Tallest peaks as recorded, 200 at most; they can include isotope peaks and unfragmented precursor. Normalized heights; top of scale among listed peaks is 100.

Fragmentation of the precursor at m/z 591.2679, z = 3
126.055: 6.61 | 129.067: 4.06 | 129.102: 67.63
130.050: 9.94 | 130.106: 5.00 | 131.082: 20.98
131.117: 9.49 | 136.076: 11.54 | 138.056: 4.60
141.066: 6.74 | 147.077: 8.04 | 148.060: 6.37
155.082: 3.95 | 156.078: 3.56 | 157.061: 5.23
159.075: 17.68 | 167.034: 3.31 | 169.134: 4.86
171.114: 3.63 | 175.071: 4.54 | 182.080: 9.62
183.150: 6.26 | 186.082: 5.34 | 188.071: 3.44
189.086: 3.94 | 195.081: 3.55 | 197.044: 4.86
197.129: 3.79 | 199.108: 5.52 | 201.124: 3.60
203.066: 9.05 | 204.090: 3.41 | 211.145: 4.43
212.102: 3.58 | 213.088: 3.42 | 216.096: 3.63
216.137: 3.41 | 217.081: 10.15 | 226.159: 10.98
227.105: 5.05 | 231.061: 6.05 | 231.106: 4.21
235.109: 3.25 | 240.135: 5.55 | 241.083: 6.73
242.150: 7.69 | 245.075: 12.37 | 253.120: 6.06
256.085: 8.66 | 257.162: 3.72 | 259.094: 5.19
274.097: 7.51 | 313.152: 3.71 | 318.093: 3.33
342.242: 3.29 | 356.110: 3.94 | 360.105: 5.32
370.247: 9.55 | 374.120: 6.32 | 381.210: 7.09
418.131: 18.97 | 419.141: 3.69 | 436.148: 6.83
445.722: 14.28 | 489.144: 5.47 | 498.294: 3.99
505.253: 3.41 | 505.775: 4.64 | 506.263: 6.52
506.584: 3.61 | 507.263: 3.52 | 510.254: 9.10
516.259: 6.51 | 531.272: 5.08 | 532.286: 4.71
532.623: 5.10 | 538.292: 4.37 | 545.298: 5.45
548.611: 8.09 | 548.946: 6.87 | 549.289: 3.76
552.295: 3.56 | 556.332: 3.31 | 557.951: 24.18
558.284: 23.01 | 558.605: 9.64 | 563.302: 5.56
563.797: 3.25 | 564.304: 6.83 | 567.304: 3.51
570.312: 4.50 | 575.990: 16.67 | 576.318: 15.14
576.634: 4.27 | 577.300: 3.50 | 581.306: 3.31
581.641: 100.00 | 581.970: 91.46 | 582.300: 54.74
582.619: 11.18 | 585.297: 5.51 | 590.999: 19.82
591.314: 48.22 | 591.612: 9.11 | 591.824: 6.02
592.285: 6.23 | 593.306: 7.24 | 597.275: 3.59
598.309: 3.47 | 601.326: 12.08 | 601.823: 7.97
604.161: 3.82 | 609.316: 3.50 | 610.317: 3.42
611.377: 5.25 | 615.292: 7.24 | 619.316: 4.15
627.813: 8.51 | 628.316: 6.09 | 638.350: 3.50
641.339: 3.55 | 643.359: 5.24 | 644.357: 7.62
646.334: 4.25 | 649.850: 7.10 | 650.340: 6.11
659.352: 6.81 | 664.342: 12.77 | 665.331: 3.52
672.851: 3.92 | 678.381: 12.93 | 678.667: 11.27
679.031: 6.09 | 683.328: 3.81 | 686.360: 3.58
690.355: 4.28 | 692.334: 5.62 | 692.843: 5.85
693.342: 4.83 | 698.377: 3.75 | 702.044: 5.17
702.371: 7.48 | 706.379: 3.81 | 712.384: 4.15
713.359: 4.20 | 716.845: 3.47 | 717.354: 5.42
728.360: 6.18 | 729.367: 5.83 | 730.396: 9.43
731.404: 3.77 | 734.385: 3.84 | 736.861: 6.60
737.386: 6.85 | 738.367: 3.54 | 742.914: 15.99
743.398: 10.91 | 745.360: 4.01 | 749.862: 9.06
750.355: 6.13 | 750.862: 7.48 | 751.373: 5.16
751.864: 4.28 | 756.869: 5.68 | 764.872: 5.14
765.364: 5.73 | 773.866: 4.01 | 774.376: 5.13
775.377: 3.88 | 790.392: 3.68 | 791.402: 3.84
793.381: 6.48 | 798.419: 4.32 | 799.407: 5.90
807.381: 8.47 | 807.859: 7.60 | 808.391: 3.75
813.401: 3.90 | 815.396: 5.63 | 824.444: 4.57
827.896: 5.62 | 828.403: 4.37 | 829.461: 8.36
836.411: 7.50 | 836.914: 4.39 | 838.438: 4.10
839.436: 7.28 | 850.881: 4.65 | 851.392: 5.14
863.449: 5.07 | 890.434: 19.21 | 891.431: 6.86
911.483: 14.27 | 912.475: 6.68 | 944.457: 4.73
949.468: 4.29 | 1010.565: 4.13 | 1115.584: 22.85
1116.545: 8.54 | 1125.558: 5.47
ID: ASDDEEDVSSKVEKAY [strong]
Calculated mass: 1770.7796 Da
Bonds covered: 14 of 15
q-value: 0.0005
From protein: Nexilin (NEXN, Q0ZGT2)
Location: 79-94
Peak labels: 131.08 = a(2); 136.08 = imm(Y); 141.07 = b(2)-H2O; 159.08 = b(2); 182.08 = y(1); 235.11 = y(2)-H2O; 253.12 = y(2); 381.21 = y(3); 505.78 = y(9)^2; 510.25 = y(4); 563.30 = y(10)^2; 609.32 = y(5); 627.81 = y(11)^2; 628.32 = y(11)^2 isotope; 683.33 = y(12)-H2O^2; 692.33 = y(12)^2; 749.86 = y(13)^2; 824.44 = y(7); 850.88 = y(15)^2; 911.48 = y(8); 1010.57 = y(9); 1125.56 = y(10)

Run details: The sample was obtained from Homo sapiens. Conditions of this sample: material: blood serum; clinical group: healthy; extract: endogenous peptides (below 10 kDa ultrafiltrate, C18 desalted). No protease step here; the peptides were measured undigested. MS instrument: Q Exactive HF.